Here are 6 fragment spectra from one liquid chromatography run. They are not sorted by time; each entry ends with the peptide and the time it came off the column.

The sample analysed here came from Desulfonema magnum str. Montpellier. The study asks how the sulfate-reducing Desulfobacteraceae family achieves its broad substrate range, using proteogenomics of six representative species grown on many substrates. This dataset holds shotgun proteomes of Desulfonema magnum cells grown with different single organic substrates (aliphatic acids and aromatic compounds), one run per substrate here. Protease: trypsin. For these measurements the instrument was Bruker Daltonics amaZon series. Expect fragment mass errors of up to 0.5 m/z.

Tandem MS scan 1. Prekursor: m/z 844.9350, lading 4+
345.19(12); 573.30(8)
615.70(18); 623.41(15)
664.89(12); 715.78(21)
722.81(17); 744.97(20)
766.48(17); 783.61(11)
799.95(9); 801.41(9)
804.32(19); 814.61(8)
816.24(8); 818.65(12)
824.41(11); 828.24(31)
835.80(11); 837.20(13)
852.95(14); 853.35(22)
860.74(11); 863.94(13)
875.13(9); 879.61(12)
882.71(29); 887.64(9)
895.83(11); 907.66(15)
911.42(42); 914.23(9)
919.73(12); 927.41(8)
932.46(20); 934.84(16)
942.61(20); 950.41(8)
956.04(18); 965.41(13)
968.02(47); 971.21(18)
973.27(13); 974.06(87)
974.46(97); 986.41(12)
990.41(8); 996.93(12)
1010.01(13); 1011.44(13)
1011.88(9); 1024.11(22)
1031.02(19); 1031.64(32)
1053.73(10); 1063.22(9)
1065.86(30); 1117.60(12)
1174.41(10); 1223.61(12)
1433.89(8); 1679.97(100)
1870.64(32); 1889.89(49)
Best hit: SAFREDLIVLTNAGYAVIDGHTTQAC[+57.0215]LDGLR (almost certain, 99%)
Peaks accounted for:
m/z 974.46: y18²⁺
m/z 1889.89: y17
m/z 968.02: b18²⁺
m/z 911.42: b17²⁺
m/z 1031.64: b9
m/z 828.24: y15²⁺
m/z 715.78: b13²⁺
m/z 932.46: y8 or b8
m/z 804.32: y7
m/z 623.41: b11²⁺
m/z 863.94: y16²⁺
m/z 345.19: y3
m/z 664.89: y12²⁺
m/z 1223.61: y23²⁺ or b23²⁺
m/z 1053.73: b20²⁺
m/z 801.41: b7-H2O
m/z 573.30: y5
Eluted at 159.5 min

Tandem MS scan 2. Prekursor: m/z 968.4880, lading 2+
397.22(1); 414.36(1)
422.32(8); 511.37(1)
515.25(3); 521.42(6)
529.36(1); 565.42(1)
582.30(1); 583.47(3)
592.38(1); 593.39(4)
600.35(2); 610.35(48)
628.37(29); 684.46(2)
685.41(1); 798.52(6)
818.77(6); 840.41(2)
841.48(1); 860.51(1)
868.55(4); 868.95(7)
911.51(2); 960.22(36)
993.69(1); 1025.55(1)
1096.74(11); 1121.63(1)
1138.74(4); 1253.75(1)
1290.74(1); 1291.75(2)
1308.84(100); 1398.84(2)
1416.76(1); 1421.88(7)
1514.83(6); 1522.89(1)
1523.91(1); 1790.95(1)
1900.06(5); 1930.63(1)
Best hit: AEVNTLPDGQLNYVFQK (almost certain, 99%)
Peaks accounted for:
m/z 1308.84: y11
m/z 610.35: b6-H2O
m/z 628.37: b6
m/z 1096.74: y9
m/z 422.32: y3
m/z 1421.88: y12
m/z 868.95: y15²⁺
m/z 521.42: y4
m/z 798.52: y6
m/z 1514.83: b14
m/z 1138.74: b11
m/z 515.25: b5
m/z 911.51: y7
m/z 1398.84: b13-NH3
m/z 684.46: y5
m/z 1025.55: b10
Eluted at 119.1 min

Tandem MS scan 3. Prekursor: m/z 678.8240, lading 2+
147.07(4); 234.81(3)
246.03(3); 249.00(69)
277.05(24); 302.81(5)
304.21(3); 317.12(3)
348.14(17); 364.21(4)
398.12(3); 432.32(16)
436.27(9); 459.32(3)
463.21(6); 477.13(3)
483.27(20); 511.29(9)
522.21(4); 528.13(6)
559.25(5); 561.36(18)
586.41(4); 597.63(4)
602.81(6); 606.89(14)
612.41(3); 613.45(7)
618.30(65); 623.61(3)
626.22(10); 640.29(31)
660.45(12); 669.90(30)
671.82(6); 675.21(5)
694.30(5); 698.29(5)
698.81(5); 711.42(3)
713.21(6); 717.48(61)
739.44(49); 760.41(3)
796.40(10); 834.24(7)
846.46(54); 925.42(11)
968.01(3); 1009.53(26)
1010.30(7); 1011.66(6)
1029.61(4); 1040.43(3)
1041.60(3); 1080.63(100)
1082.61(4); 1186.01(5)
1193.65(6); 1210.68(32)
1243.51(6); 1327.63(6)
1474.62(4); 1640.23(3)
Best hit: YIAYEVGEDAVK (almost certain, 99%)
Peaks accounted for:
m/z 1080.63: y10
m/z 249.00: a2
m/z 618.30: y6
m/z 717.48: y7
m/z 846.46: y8
m/z 739.44: b6
m/z 1210.68: b11
m/z 640.29: b5
m/z 669.90: precursor-H2O²⁺
m/z 1009.53: y9
m/z 277.05: b2
m/z 483.27: a4
m/z 561.36: y5
m/z 348.14: b3
m/z 432.32: y4
m/z 925.42: b8
m/z 796.40: b7
m/z 511.29: b4
m/z 1193.65: y11
m/z 147.07: y1
m/z 711.42: a6
m/z 317.12: y3
m/z 612.41: a5
m/z 1040.43: b9
Eluted at 80.4 min

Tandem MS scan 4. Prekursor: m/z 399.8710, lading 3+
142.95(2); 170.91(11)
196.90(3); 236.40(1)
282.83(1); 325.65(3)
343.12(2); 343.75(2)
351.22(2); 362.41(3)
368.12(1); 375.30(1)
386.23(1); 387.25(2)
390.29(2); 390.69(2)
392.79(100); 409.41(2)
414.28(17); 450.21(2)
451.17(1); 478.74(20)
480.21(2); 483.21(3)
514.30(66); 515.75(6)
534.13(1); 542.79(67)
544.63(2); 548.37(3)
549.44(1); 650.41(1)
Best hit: LGAGDVHELMR (almost certain, 99%)
Peaks accounted for:
m/z 392.79: y6²⁺
m/z 542.79: y10²⁺
m/z 514.30: y9²⁺
m/z 478.74: y8²⁺
m/z 414.28: b5
m/z 170.91: b2
m/z 362.41: y10³⁺
m/z 548.37: y4
m/z 325.65: b7²⁺
m/z 450.21: y7²⁺
m/z 390.29: b8²⁺
m/z 549.44: y4+i
Eluted at 68.9 min

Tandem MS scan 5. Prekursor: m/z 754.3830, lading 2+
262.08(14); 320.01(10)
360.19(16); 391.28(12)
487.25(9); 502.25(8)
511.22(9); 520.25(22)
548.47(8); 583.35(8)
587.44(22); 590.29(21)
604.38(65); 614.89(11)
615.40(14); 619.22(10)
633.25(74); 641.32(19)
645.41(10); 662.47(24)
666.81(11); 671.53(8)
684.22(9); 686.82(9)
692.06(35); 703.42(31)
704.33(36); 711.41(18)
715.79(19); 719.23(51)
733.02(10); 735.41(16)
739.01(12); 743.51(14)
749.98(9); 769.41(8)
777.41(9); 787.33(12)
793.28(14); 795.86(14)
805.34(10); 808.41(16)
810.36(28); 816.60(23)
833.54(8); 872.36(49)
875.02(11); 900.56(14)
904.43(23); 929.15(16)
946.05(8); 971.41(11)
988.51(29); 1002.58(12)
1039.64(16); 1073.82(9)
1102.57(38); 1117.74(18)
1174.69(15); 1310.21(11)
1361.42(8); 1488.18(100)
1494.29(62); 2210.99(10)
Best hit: YGLADGDLVNVESR (almost certain, 99%)
Peaks accounted for:
m/z 604.38: y5
m/z 703.42: y6
m/z 988.51: y9
m/z 904.43: b9
m/z 816.60: y7
m/z 520.25: b5
m/z 1174.69: y11
m/z 262.08: y2
m/z 787.33: b8-H2O
m/z 391.28: y3
m/z 971.41: y9-NH3
m/z 805.34: b8
m/z 777.41: a8
m/z 502.25: b5-H2O
Eluted at 101.3 min

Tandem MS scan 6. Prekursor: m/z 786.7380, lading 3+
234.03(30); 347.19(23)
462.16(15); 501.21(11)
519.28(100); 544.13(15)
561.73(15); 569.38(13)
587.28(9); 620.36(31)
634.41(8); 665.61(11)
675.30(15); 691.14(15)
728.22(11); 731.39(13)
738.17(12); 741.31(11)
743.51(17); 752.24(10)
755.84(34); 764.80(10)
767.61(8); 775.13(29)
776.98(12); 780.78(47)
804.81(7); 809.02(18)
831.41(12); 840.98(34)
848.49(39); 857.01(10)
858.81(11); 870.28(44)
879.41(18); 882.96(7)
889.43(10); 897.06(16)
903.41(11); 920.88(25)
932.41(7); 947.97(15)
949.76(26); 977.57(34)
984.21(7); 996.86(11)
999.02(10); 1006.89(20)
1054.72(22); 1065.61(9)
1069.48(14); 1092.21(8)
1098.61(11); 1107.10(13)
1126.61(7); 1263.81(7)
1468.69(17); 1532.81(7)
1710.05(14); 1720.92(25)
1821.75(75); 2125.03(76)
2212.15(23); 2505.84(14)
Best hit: EQKPYINVDFFEDLTGDISK (almost certain, 99%)
Peaks accounted for:
m/z 519.28: y5
m/z 2125.03: b18
m/z 780.78: precursor-H2O³⁺
m/z 870.28: b14²⁺
m/z 848.49: y8
m/z 755.84: b12²⁺
m/z 977.57: y9
m/z 620.36: y6
m/z 234.03: y2
m/z 1720.92: b14-H2O
m/z 920.88: b15²⁺
m/z 347.19: y3
m/z 2212.15: b19 or y19-NH3
m/z 1006.89: b17²⁺
m/z 1468.69: y13-NH3
m/z 743.51: y13²⁺
m/z 462.16: y4
m/z 544.13: b9²⁺
m/z 691.14: b11²⁺
m/z 1069.48: b9-H2O
m/z 731.39: a6
m/z 831.41: y8-NH3
m/z 501.21: y5-H2O
m/z 857.01: y15²⁺
Eluted at 159.8 min